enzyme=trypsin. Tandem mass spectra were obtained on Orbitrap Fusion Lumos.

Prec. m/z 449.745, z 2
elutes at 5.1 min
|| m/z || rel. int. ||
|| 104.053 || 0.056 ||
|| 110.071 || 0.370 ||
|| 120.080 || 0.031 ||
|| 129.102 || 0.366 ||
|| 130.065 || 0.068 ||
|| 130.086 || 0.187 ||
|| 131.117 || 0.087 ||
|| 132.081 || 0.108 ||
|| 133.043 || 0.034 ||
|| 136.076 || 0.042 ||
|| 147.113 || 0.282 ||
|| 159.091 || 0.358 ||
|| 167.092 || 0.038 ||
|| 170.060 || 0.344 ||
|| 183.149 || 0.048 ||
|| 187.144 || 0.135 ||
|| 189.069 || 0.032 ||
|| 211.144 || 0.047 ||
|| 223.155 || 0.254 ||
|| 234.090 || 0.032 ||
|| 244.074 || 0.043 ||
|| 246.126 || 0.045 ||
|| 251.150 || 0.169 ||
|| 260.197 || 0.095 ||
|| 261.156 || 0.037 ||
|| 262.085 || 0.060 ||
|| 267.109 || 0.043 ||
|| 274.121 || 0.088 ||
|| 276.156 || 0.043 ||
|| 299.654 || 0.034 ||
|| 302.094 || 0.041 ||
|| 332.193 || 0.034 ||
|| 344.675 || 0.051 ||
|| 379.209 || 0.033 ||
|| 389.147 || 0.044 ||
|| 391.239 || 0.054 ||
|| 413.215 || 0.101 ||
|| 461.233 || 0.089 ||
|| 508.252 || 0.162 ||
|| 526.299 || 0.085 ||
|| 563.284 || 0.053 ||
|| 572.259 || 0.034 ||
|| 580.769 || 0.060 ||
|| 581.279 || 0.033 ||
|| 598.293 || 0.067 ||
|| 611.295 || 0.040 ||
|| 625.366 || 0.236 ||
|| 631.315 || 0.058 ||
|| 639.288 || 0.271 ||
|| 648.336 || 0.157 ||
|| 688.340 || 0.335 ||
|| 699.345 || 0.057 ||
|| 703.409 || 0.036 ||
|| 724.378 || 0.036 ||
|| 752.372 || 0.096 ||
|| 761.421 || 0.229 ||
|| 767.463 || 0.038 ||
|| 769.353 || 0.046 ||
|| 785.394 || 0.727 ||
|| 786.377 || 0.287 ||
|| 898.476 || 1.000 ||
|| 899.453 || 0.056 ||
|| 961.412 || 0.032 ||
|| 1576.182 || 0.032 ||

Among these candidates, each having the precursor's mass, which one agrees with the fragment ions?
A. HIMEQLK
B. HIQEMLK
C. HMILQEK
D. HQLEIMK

The answer is B, HIQEMLK. b and y ions matched in the spectrum: 7 for A, 10 for B, 4 for C and 6 for D.

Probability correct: 0.99
Fragment annotation:
ion	m/z
imm M	104.053
imm H	110.071
y_1-H2O	129.102
y_1-NH3	130.086
y_1	147.113
a_2	223.155
b_2	251.150
y_2	260.197
b_3	379.209
int. QEM	389.147
y_3	391.239
b_4	508.252
a_5	611.295
y_5-NH3	631.315
b_5	639.288
y_5	648.336
a_6	724.378
b_6	752.372
y_6	761.421
precursor	898.476